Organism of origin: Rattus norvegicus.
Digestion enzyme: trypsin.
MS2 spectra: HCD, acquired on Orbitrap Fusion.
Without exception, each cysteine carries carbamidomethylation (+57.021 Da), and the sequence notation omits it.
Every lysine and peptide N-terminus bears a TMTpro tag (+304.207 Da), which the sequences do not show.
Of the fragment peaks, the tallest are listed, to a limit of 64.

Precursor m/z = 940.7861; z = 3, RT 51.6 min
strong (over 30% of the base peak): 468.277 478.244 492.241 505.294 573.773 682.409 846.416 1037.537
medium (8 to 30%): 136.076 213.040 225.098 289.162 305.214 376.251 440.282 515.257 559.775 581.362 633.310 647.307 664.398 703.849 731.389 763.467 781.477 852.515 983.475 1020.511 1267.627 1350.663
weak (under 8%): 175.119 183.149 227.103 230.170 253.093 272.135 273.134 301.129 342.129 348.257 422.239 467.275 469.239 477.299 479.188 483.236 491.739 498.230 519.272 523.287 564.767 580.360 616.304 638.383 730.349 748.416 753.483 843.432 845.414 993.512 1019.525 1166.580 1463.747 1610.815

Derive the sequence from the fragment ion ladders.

Precursor: m/z 940.7861; charge: 3+; neutral mass: 2819.336 Da.

In the y series, reading runs from the C-terminus and begins at water plus a proton (19.018):
y1 175.119: +156.101 = R
y2 289.162: +114.043 = N
y4 515.257: +226.095 = a mass that would fit E + P
y5 616.304: +101.047 = T
y6 730.349: +114.045 = N
y7 843.432: +113.083 = L/I
y9 1037.537: +194.105 = a mass that would fit P + P
y10 1166.580: +129.043 = E
y11 1267.627: +101.047 = T
From: last y ion; to: whole peptide (MH+); difference: 1552.72 = a gap of unknown composition

Take a proton (1.007) as the start and read the b series from the N-terminus:
b1 376.251: +375.244 = A with the terminal +304.21
b2 505.294: +129.043 = E
b4 731.389: +226.095 = a mass that would fit E + P
b5 846.416: +115.027 = D
b6 983.475: +137.059 = H

b 983.475 plus y 1267.627 differs from the neutral mass plus two protons by 570.25 = a gap of unknown composition

These steps get as far as AE[gap 226.095]DH[gap 570.25]TE[gap 194.105]LNT[gap 226.095]NR, leaving the gaps open. Read L as L or I.

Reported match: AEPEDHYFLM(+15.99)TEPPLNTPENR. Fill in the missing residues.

The gap of 226.095 is PE, calculated 226.095.
The gap of 570.25 is YFLM(+15.99), calculated 570.251.
The gap of 194.105 is PP, calculated 194.106.
The gap of 226.095 is PE, calculated 226.095.
Peptide mass: 2819.340 Da (calculated).

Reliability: 99%
Fragment assignments: y1 175.119; y2 289.162; y4 515.257; y5 616.304; y6 730.349; y7 843.432; y9 1037.537; y9^2 519.272; y10 1166.580; y11 1267.627; b1 376.251; b2 505.294; b4 731.389; b5 846.416; b6 983.475; b6^2 492.241; b7^2 573.773; b8^2 647.307; b9^2 703.849; y2-NH3 272.135; y4-NH3 498.230; y9-H2O 1019.525; y9-NH3 1020.511; y12-CH4SO 1350.663; y13-CH4SO 1463.747; y14-CH4SO 1610.815; b6-H2O^2 483.236; b7-H2O^2 564.767; a1 348.257; a2 477.299; internal DH-CO 225.098; internal EP 227.103; internal DH 253.093; internal HY-CO 273.134; internal HY 301.129; internal PED 342.129; internal PPLN 422.239; internal PEDH 479.188; internal PPLNT 523.287; imm Y 136.076; intact tag 305.214